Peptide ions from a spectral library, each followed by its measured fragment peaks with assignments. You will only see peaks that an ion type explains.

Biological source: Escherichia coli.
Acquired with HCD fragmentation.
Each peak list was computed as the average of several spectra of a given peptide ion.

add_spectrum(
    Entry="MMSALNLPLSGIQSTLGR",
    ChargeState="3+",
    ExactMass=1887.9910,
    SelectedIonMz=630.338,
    mzs=np.array([175.119, 201.123, 215.114, 232.140, 235.093, 242.150, 263.088, 280.165, 290.117, 298.176, 322.180, 332.110, 341.218, 345.224, 350.120, 355.197, 403.147, 403.201, 421.157, 446.272, 533.304, 534.239, 555.817, 564.822, 643.352, 644.338, 648.283, 661.362, 743.357, 744.344, 761.367, 774.448, 831.468, 858.419, 900.488, 918.500, 1031.583, 1110.626, 1115.555, 1128.636]),
    intensities=np.array([108, 52, 35, 215, 270, 44, 155, 91, 70, 117, 129, 46, 41, 126, 65, 60, 77, 69, 65, 197, 776, 59, 66, 183, 113, 201, 223, 999, 69, 158, 360, 158, 455, 38, 61, 865, 237, 75, 69, 577]),
    annotation=["y1", "internal LS", "y2-NH3", "y2", "a2", "internal IQ", "b2", "internal PLS-H2O", "internal MSA", "internal PLS", "y6-H2O^2", "b3-H2O", "internal LNL", "y3", "b3", "internal PLSG", "b4-H2O", "internal MSAL", "b4", "y4", "y5", "b5", "y11-H2O^2", "y11^2", "y6-H2O", "y6-NH3", "b6", "y6", "b7-H2O", "b7-NH3", "b7", "y7", "y8", "b8", "y9-H2O", "y9", "y10", "y11-H2O", "b11", "y11"]
)
Confidence: 0.99

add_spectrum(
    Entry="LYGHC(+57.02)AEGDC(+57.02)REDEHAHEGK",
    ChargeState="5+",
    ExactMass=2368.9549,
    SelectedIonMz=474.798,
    mzs=np.array([167.093, 186.124, 204.134, 235.622, 249.160, 271.140, 315.166, 333.177, 339.669, 355.118, 358.151, 361.117, 395.187, 404.190, 456.530, 470.236, 541.273, 633.916, 684.291, 770.316, 825.831, 834.836, 870.354]),
    intensities=np.array([437, 184, 794, 153, 681, 174, 422, 344, 280, 258, 508, 141, 472, 351, 999, 605, 681, 245, 300, 359, 153, 344, 230]),
    annotation=["y3^2", "y2-H2O", "y2", "y4^2", "a2", "y5^2", "y3-H2O", "y3", "y6^2", "internal GHC(+57.02)", "internal YGH", "internal C(+57.02)AE", "y7-H2O^2", "y7^2", "y11^3", "y4", "y5", "y16^3", "y11^2", "y13^2", "y14-H2O^2", "y14^2", "y15^2"]
)
Confidence: 0.99

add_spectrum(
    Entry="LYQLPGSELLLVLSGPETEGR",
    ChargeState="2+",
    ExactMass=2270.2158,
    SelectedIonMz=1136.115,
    mzs=np.array([175.119, 183.150, 201.124, 211.144, 214.155, 215.139, 227.103, 232.141, 242.150, 243.134, 249.160, 277.155, 292.129, 405.214, 518.301, 598.327, 688.326, 745.347, 832.380, 877.474, 888.453, 927.457, 945.466, 1001.533, 1044.532, 1114.615, 1157.617, 1270.702, 1383.791, 1512.826, 1656.885, 1657.877, 1735.918, 1753.944]),
    intensities=np.array([69, 75, 85, 109, 75, 82, 58, 70, 76, 82, 178, 197, 120, 776, 105, 59, 112, 334, 405, 85, 66, 63, 500, 60, 353, 62, 289, 182, 115, 70, 83, 97, 52, 999]),
    annotation=["y1", "internal LP-CO", "internal LS", "internal LP", "internal QL-CO", "internal EL-CO", "internal PE", "y2", "internal QL", "internal EL", "a2", "b2", "internal YQ", "b3", "b4", "b5-NH3", "y6", "y7", "y8", "y17^2", "b8", "y9-H2O", "y9", "b9", "y10", "b10", "y11", "y12", "y13", "y14", "y16", "y16 iso1", "y17-H2O", "y17"]
)
Confidence: 0.99

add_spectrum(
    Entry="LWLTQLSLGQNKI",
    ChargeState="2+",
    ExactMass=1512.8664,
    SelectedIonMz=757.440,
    mzs=np.array([159.093, 260.198, 272.178, 300.173, 374.242, 413.258, 542.301, 559.325, 560.321, 672.409, 759.443, 760.436, 872.529, 983.559, 1000.584, 1084.605, 1101.634, 1214.720]),
    intensities=np.array([166, 87, 535, 999, 82, 107, 67, 246, 79, 113, 304, 85, 217, 104, 109, 67, 387, 353]),
    annotation=["immonium W", "y2", "a2", "b2", "y3", "b3", "y5-NH3", "y5", "y5 iso1", "y6", "y7", "y7 iso1", "y8", "y9-NH3", "y9", "y10-NH3", "y10", "y11"]
)
Confidence: 0.99